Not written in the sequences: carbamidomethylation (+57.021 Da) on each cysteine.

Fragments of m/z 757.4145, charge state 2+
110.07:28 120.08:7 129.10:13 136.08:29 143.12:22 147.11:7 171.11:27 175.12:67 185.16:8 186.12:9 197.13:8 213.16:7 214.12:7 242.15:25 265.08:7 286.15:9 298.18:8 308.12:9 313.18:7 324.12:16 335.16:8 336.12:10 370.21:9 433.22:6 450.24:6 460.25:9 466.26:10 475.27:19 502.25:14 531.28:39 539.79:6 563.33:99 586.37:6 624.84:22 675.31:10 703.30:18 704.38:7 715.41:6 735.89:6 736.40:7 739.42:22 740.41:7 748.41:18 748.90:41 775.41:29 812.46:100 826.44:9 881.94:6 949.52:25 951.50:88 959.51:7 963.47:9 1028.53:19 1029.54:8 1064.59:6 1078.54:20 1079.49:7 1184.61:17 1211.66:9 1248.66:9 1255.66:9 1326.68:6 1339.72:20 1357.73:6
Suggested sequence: VAAAGVNRPDIFQR (0.99)
PTMs: none | Molecular formula: C66H108N22O19 | Backbone bonds with an ion: 10 of 13 | Source protein: Zinc-binding dehydrogenase (GPY51_04005, A0A6L9JMU7) | Species: Photorhabdus laumondii | Neutral mass: 1512.814 Da | Order not shown by the fragments: V1-A2, V6-N7, P9-D10
Peak assignments: 175.12: y1, 450.24: y3, 563.33: y4, 775.41: y6, 466.26: y7^2+, 171.11: b2, 242.15: b3, 313.18: b4, 370.21: b5, 739.42: b8, 951.50: b10, 1064.59: b11, 1211.66: b12, 1339.72: b13, 286.15: y2-NH3, 433.22: y3-NH3, 1028.53: y8-NH3, 1184.61: y10-NH3, 1255.66: y11-NH3, 143.12: a2, 748.41: parent-H2O^2+, 748.90: parent-NH3^2+, 186.12: int. VN-CO, 214.12: int. VN, 120.08: Imm-F, 1029.54: y8-NH3 M+1

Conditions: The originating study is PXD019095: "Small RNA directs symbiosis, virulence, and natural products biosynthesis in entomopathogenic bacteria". Sample source (organism): Photorhabdus laumondii. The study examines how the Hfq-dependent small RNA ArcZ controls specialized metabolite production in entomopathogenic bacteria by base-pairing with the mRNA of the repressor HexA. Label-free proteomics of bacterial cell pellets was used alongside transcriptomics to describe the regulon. Enzyme: trypsin. The instrument used was Q Exactive.